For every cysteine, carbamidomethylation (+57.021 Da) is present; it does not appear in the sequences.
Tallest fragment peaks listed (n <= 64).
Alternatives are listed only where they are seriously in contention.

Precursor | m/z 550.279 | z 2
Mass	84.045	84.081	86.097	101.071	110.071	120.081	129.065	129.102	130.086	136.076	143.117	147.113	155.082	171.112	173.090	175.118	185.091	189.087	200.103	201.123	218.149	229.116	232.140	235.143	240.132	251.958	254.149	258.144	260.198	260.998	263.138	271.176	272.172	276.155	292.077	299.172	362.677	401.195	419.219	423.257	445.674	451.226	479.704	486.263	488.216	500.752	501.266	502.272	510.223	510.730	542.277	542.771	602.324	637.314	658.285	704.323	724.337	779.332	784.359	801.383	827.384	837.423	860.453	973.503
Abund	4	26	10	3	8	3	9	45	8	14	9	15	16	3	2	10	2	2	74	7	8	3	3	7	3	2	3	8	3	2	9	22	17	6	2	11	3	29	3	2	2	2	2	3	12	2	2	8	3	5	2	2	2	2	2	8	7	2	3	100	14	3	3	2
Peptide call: GAAVPSDQQAR [0.99]
Matched intensity: 48%
Precursor neutral mass: 1098.543 Da
Order not shown by the fragments: G1-A2, S6-D7, Q8-A10
Identified fragments: 175.118 [y1], 502.272 [y4], 704.323 [y6], 801.383 [y7], 401.195 [y7^2+], 129.065 [b2], 200.103 [b3], 299.172 [b4], 784.359 [y7-17], 101.071 [a2], 271.176 [a4], 143.117 [internal-AV-28], 171.112 [internal-AV], 185.091 [internal-PS], 84.045 [imm Q-17]

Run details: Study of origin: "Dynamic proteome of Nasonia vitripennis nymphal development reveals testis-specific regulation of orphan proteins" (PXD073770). The sample was taken from Nasonia vitripennis. Proteolytic enzyme: trypsin. Data were collected on Q Exactive HF.